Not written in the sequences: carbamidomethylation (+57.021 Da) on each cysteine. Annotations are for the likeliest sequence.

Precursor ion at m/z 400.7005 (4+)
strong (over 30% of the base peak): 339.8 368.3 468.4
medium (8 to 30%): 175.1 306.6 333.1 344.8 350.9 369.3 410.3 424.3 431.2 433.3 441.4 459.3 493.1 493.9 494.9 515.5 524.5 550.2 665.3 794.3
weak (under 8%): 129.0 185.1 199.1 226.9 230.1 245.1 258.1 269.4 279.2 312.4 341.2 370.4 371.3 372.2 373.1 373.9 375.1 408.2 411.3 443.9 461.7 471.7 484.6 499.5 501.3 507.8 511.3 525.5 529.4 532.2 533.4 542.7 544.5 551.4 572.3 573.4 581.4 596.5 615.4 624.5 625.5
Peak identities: y1 175.1, y5 581.4, y6++ 339.8, y7++ 368.3, y9++ 468.4, y10+++ 350.9, b2 258.1, b4 550.2, b5 665.3, b5++ 333.1, b6 794.3, b7++ 433.3, b8++ 461.7, y9-H2O++ 459.3, b4-H2O 532.2, b7-H2O++ 424.3, a2 230.1, b4 iso1 551.4
Ranked matches:
  KEEYDEAGPGIVHR 0.99
PTMs: none; Molecular formula: C69H106N20O24; Calculated mass: 1598.7689 Da; Mass error: +2.5 ppm; Cleavages seen: 8 of 13; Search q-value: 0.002; Protein: Actin (O65204); Observed mass: 1598.773 Da

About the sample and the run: Material from Euglena gracilis was analysed. The sample: strain: Z1; medium: Hutner's medium; material: flagellar fraction. Protease for the digest: trypsin. MS instrument: LTQ Orbitrap Velos | fragmentation: CID. The fragment scans are low resolution (about ±0.5 m/z).